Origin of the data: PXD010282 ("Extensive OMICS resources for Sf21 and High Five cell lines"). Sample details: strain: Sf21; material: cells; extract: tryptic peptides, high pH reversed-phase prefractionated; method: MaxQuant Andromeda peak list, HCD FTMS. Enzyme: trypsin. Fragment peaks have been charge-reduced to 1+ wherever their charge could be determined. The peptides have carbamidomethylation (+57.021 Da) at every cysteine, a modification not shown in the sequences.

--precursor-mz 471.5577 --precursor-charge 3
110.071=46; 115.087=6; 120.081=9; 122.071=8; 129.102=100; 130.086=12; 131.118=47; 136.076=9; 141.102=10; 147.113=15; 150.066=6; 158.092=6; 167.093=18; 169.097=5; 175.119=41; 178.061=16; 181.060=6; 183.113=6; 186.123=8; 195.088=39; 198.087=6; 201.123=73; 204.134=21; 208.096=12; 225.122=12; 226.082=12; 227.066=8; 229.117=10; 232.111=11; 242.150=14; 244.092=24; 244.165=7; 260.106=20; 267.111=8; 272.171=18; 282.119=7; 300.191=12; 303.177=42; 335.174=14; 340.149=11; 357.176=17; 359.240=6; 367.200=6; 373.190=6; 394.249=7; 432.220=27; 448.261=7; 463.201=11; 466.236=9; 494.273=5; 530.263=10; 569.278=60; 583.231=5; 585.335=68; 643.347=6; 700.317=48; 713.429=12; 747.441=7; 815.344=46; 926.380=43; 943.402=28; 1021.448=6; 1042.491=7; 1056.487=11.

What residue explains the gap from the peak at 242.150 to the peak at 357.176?
With a residue mass of 115.027, aspartate (D) matches the gap of 115.026.

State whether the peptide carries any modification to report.
No modifications to list.

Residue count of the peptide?
Residues: 11.

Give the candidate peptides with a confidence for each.
  LQDLQDMHEQR (near certain, 99%)

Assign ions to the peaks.
110.071 is immonium H, 158.092 is y1-NH3, 175.119 is y1, 225.122 is b2-NH3, 242.150 is b2, 303.177 is y2, 340.149 is b3-NH3, 357.176 is b3, 432.220 is y3, 463.201 is y7-H2O++, 569.278 is y4, 700.317 is y5, 815.344 is y6, 926.380 is y7-NH3, 943.402 is y7, 1056.487 is y8

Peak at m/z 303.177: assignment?
The ion observed at m/z 303.177 is y2. It represents the last 2 residues (QR), charge 1+.

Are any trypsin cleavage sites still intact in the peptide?
No missed cleavages.

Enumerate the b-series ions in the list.
b2 and b3.